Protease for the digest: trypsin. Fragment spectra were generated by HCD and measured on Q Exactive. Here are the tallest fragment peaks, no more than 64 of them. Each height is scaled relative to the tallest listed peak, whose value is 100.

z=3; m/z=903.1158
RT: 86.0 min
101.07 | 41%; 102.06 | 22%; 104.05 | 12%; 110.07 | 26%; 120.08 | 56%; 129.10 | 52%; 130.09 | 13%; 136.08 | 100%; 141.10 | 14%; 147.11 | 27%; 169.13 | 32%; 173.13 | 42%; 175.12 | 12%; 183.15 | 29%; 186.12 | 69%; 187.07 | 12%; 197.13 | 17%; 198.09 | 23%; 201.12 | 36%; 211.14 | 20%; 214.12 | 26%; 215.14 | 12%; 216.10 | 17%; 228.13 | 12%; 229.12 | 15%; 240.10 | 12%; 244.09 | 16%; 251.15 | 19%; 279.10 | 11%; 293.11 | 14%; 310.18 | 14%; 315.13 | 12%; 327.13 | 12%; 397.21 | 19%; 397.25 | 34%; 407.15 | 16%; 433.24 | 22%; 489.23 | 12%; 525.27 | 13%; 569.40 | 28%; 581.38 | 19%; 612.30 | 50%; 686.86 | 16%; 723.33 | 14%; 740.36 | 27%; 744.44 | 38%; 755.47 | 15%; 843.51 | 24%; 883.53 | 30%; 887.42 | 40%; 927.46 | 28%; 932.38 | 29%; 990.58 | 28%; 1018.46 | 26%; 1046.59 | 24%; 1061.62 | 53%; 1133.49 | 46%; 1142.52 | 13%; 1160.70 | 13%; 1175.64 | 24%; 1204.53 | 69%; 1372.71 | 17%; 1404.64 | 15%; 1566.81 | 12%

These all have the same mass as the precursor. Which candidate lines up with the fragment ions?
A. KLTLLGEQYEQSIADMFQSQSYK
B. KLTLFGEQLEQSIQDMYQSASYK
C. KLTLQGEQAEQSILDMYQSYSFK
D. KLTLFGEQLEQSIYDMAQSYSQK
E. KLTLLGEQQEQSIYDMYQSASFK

KLTLLGEQYEQSIADMFQSQSYK, option A.

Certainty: 99%
What each peak is: 136.08: Y immonium | 1204.53: y10+ | 120.08: F immonium | 129.10: y1-H2O+ | 612.30: y5+ | 1133.49: y9+ | 173.13: SI-CO internal | 101.07: Q immonium | 887.42: y7+ | 201.12: SI internal | 883.53: b8+ | 569.40: b5+ | 147.11: y1+ | 740.36: y6+ | 1018.46: y8+ | 1046.59: b9+ | 1175.64: b10+ | 198.09: QS-H2O internal | 102.06: E immonium | 397.21: y3+ | 1372.71: b12-H2O+ | 197.13: LT-H2O internal | 216.10: QS internal | 686.86: b12-H2O++ | 1404.64: y12+ | 755.47: b7+ | 310.18: y2+ | 723.33: y6-NH3+ | 293.11: YE internal | 525.27: y4+ | 130.09: y1-NH3+ | 104.05: M immonium | 315.13: GEQ internal | 215.14: LT internal | 187.07: GE internal